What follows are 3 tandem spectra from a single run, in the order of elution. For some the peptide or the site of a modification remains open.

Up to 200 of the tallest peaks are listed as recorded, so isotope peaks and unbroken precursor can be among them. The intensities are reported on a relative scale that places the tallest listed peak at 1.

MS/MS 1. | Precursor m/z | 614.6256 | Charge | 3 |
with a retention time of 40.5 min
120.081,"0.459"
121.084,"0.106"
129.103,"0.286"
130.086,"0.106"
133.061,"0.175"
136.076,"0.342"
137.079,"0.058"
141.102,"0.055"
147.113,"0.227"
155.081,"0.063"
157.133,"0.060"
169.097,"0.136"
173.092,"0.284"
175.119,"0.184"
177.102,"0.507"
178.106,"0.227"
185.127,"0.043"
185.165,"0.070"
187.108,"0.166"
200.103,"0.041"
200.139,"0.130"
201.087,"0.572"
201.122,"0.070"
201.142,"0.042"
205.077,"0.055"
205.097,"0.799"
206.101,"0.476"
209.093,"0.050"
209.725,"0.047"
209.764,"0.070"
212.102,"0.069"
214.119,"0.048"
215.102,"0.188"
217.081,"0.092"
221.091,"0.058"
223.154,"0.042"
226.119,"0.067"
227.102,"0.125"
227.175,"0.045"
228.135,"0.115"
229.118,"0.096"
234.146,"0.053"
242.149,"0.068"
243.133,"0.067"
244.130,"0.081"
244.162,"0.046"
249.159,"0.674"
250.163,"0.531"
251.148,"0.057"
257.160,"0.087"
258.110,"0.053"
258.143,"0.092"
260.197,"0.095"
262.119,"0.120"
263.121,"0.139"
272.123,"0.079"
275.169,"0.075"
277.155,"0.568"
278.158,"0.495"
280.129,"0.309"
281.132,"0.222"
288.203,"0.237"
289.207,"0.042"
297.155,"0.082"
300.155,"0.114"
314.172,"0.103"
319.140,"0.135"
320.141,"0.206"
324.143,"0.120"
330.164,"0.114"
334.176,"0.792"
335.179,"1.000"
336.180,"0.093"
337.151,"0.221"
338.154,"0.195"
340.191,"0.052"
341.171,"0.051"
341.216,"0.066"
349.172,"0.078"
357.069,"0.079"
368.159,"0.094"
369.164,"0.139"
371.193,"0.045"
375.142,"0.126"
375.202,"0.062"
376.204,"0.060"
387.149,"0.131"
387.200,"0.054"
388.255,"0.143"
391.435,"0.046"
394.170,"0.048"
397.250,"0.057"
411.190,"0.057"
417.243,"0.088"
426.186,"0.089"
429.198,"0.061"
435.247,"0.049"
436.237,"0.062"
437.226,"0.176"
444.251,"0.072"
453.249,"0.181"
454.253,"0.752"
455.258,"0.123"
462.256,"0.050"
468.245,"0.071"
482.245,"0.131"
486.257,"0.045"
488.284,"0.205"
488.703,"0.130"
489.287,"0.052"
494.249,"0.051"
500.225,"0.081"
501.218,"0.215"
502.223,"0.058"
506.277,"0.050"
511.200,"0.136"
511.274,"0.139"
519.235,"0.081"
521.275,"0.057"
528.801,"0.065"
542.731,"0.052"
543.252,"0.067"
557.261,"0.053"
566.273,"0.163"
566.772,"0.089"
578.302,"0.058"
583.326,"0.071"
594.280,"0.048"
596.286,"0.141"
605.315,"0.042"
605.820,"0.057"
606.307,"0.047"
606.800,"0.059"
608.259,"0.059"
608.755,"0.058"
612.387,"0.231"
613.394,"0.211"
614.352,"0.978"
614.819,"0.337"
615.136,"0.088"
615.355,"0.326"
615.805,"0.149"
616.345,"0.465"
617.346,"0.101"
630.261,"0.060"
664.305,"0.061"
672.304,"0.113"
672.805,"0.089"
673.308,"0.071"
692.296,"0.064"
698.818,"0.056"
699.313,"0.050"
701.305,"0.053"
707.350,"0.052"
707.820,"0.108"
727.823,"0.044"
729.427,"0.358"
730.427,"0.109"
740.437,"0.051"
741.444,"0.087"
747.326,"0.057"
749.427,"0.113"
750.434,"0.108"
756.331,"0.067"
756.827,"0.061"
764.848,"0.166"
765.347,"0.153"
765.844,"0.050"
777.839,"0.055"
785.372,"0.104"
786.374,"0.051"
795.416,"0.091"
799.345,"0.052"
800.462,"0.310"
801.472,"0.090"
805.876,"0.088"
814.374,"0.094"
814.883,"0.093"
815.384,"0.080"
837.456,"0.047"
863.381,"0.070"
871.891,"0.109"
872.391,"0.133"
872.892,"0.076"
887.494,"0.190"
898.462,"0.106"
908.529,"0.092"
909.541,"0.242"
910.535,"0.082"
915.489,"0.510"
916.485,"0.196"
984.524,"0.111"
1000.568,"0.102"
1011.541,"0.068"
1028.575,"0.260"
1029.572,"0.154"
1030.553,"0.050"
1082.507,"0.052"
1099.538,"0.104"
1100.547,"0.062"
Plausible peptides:
1. VDVNAPDVQAPDWHLK with a potassium ion in place of a proton (+37.956 Da); the site is not settled (40%)
Ions assigned: 129.103 y1-H2O; 147.113 y1; 215.102 b2; 764.848 y13++; 187.108 a2; 765.347 y13++ 13C; 872.391 y15++ 13C; 672.304 y11++; 871.891 y15++; 707.820 y12++; 130.086 y1-NH3; 314.172 b3; 260.197 y2; 814.374 y14++; 814.883 y14++ 13C; 795.416 y6; 672.805 y11++ 13C; 805.876 y14-NH3++; 815.384 y14++ 13C2; 872.892 y15++ 13C2; 673.308 y11++ 13C2; 583.326 y4; 863.381 y15-NH3++; 756.331 y13-NH3++; 756.827 y13-NH3++ 13C; 578.302 b6-H2O; 397.250 y3; 411.190 b4-NH3; 698.818 y12-H2O++; 341.171 y5-NH3++; 765.844 y13++ 13C2; 699.313 y12-H2O++ 13C

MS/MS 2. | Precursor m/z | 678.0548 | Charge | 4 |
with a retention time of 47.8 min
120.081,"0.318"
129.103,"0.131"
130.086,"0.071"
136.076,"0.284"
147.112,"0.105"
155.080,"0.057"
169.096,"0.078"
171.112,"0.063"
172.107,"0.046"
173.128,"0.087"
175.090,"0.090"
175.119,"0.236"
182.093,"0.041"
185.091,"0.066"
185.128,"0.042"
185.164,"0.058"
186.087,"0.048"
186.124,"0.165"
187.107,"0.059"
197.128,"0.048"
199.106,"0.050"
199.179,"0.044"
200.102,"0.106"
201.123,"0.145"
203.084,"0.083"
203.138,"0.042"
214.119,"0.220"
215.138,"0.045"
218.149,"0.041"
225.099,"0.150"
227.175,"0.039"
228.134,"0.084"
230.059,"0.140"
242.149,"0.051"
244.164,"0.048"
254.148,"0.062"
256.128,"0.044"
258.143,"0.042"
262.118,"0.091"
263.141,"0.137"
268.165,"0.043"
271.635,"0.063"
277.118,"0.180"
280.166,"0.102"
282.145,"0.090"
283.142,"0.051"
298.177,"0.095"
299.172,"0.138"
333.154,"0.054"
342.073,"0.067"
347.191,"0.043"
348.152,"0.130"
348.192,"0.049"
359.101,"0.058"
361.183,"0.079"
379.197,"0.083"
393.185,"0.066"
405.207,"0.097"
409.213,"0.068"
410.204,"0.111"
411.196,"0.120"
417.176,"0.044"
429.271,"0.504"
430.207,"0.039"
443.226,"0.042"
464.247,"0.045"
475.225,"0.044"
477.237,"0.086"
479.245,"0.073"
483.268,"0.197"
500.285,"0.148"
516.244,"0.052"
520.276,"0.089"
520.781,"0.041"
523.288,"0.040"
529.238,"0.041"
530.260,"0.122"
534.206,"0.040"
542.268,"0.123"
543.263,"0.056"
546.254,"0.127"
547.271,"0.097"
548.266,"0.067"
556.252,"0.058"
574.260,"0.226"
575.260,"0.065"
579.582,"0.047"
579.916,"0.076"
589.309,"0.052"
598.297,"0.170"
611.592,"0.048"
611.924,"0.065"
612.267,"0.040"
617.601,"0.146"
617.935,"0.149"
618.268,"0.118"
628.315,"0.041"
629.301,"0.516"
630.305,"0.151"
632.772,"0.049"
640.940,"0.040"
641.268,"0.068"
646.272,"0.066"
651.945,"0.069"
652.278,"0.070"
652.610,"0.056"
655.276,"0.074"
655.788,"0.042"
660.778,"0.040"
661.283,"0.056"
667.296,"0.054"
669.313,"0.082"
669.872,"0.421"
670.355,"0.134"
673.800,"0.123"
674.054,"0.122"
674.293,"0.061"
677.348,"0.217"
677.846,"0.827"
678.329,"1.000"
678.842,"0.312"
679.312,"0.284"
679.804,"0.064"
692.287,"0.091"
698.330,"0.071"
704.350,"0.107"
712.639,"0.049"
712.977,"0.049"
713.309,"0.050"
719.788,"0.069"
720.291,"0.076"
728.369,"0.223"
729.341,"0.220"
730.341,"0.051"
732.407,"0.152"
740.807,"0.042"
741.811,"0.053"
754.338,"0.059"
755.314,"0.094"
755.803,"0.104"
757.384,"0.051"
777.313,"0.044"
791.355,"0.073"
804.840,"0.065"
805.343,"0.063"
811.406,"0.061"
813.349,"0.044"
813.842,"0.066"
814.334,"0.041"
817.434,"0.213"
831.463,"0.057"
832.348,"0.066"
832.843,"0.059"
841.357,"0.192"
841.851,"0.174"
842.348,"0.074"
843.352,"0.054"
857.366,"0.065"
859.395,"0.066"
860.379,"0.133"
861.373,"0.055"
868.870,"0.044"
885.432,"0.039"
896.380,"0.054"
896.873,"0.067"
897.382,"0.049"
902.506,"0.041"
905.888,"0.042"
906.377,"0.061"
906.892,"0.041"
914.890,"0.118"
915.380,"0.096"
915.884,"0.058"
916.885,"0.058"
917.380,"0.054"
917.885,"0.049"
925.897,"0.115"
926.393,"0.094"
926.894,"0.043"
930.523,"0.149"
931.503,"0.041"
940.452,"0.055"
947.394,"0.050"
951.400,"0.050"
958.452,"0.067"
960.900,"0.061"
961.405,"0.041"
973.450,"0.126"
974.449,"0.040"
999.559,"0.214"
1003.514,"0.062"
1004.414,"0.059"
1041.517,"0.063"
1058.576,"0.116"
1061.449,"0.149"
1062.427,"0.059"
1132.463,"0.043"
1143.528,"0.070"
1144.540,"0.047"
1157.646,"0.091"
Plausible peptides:
1. HSSVYPTQEELEAVQNMVSHTER, carrying a calcium ion in place of two protons (+37.947 Da) at an undetermined site (90%)
Species: Homo sapiens
Ions assigned: 629.301 y5; 136.076 Y immonium; 175.119 y1; 574.260 b5; 728.369 y6; 630.305 y5 13C; 225.099 b2; 299.172 int AVQ; 860.379 b15-NH3++; 973.450 y8; 542.268 y4; 673.800 prec-NH3++++; 674.054 prec-NH3++++ 13C; 411.196 b4; 925.897 b16++; 405.207 y3; 926.393 b16++ 13C; 755.314 b13++; 720.291 b12++ 13C; 655.276 b11++; 719.788 b12++; 896.873 y15-NH3++; 548.266 y14+++; 646.272 b11-H2O++; 859.395 y7; 393.185 b4-H2O; 575.260 b5 13C; 804.840 b14++; 271.635 y4++; 805.343 b14++ 13C; 960.900 y16-NH3++; 754.338 b7-H2O; 916.885 b16-H2O++; 556.252 b5-H2O; 917.380 b16-H2O++ 13C; 896.380 y15-H2O++; 757.384 y13++; 713.309 y18+++ 13C2; 712.639 y18+++; 897.382 y15-NH3++ 13C; 917.885 b16-H2O++ 13C2; 712.977 y18+++ 13C; 868.870 b15++; 926.894 b16++ 13C2; 961.405 y16-NH3++ 13C; 974.449 y8 13C; 534.206 b9++; 612.267 y5-NH3; 430.207 y7++

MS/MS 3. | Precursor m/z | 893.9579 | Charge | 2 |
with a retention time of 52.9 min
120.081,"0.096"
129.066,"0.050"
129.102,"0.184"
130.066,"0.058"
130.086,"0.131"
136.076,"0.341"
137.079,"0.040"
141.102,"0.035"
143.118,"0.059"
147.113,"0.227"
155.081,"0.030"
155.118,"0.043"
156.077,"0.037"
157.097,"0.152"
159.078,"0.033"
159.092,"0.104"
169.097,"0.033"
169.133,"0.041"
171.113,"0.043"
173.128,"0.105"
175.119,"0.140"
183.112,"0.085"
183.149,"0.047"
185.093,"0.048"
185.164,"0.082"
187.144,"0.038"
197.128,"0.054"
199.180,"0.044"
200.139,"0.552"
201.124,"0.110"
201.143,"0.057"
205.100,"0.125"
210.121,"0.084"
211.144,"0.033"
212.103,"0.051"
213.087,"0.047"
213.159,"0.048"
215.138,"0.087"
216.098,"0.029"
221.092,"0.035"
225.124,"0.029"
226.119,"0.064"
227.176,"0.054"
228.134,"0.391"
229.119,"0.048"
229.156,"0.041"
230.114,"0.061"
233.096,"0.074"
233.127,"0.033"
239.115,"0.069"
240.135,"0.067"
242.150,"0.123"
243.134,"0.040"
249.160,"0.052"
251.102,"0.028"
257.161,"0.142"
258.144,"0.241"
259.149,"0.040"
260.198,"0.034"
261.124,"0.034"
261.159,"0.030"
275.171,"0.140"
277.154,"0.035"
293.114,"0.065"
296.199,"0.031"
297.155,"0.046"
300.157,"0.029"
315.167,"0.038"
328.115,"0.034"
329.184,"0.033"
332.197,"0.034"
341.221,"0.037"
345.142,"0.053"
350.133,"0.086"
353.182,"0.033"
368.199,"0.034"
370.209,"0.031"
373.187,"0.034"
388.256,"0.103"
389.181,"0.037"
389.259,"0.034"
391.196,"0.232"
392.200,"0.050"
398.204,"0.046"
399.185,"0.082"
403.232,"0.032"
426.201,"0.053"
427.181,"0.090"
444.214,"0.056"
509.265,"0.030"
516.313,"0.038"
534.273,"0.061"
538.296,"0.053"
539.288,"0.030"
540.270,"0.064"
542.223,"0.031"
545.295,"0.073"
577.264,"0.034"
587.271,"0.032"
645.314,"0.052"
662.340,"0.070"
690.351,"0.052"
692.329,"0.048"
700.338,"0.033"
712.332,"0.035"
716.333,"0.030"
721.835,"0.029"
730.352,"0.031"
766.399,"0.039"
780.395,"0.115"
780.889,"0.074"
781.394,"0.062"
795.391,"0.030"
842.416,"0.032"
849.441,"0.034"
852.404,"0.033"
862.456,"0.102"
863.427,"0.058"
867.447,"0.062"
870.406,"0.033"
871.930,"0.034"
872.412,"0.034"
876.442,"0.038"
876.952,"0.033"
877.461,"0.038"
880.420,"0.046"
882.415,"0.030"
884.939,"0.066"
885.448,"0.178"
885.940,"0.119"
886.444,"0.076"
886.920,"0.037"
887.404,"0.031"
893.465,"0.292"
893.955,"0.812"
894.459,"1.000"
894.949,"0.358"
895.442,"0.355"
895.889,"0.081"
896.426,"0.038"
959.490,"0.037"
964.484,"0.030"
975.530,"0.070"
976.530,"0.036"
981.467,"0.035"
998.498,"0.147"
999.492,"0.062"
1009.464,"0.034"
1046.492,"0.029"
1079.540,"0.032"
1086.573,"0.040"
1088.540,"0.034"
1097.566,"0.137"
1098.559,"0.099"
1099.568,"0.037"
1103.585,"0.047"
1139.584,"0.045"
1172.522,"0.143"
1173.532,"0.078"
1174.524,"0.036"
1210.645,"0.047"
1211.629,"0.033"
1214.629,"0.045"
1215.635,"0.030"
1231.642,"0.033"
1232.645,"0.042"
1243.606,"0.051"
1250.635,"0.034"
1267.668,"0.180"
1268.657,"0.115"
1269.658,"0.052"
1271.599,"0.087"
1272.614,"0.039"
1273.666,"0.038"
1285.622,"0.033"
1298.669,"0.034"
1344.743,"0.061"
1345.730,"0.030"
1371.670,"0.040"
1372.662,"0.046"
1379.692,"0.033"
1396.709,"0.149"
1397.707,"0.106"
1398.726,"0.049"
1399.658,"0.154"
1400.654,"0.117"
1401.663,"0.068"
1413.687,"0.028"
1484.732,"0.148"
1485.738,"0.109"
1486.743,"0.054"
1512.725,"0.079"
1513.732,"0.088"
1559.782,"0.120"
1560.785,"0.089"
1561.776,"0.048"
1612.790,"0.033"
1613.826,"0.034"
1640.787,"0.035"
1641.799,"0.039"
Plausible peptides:
1. NLYEGLVMTEVQIQK and a sodium ion in place of a proton (+21.982 Da), position not fixed by the fragments (90%)
Species: Homo sapiens
Ions assigned: 894.459 prec++ 13C; 893.955 prec++; 200.139 a2; 228.134 b2; 136.076 Y immonium; 258.144 y2-NH3; 391.196 b3; 147.113 y1; 129.102 y1-H2O; 1267.668 y11; 885.448 prec-NH3++; 1399.658 b12; 1396.709 y12; 998.498 y8; 1172.522 b10; 257.161 y2-H2O; 275.171 y2; 1097.566 y9; 130.086 y1-NH3; 205.100 int MT-CO; 242.150 int QI; 1559.782 y13; 1400.654 b12 13C; 780.395 y13++; 1397.707 y12 13C; 388.256 y3; 1560.785 y13 13C; 1513.732 b13 13C; 1271.599 b11; 350.133 int YEG; 210.121 b2-H2O; 185.164 int LV-CO; 1512.725 b13; 1173.532 b10 13C; 233.096 int MT; 1401.663 b12 13C2; 884.939 prec-H2O++; 293.114 int YE; 540.270 y9-H2O++; 999.492 y8 13C; 867.447 y7; 143.118 int GL-CO; 201.143 a2 13C; 249.160 int LY-CO; 690.351 b6; 1243.606 a11; 392.200 b3 13C; 1561.776 y13 13C2; 213.159 int LV; 1210.645 y10; 171.113 int GL; 137.079 Y immonium 13C; 259.149 y2-NH3 13C; 766.399 y6; 1641.799 b14 13C; 516.313 y4; 341.221 int VQI; 981.467 y8-NH3; 1640.787 b14; 277.154 int LY; 1250.635 y11-NH3; 849.441 y7-H2O; 389.259 y3 13C; 577.264 b5; 373.187 b3-H2O; 1379.692 y12-NH3; 1079.540 y9-H2O; 370.209 int QIQ; 300.157 int EGL; 251.102 int E(na)V

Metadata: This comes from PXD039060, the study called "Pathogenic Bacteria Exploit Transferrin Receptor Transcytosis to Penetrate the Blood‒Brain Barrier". The biological material was derived from Homo sapiens. Cleavage enzyme: trypsin. The spectra come from Q Exactive HF, and fragmentation was by HCD.